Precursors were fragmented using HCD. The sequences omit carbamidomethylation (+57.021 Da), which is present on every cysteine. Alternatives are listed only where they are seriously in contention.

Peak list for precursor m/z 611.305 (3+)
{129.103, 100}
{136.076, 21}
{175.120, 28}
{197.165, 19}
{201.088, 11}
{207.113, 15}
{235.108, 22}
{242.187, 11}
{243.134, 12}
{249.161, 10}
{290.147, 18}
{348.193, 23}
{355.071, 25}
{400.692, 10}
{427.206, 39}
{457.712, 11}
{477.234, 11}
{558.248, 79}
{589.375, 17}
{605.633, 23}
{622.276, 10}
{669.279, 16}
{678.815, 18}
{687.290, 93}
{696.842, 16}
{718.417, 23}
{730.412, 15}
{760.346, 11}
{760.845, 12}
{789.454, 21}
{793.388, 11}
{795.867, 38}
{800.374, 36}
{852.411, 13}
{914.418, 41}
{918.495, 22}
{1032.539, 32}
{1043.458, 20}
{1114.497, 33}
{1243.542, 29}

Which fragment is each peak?
136.076	immonium Y
175.120	y1
201.088	int. EA
207.113	int. AY-CO
235.108	int. AY
242.187	b2
243.134	int. LE
290.147	y2
348.193	int. IAY
400.692	y6++
427.206	y3
457.712	y7++
477.234	int. AYLE
558.248	y4
589.375	b5
605.633	prec-NH3+++
622.276	y10++
669.279	y5-H2O
678.815	y11++
687.290	y5
718.417	b6
760.346	y12++
760.845	y12++ M+1
789.454	b7
795.867	y13++
800.374	y6
852.411	y14++
914.418	y7
918.495	b8
1032.539	b9
1043.458	y8
1114.497	y9
1243.542	y10

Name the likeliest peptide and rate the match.
KIAYLEAENLEMHDR
Match confidence: 0.99

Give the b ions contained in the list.
b2, b5, b6, b7, b8 and b9.

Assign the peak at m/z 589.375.
Peak at m/z 589.375, assigned b5: the first 5 residues (KIAYL), charge 1+.

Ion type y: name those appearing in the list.
y1, y2, y3, y4, y5, y6, y7, y8, y9, y10, y11, y12, y13 and y14.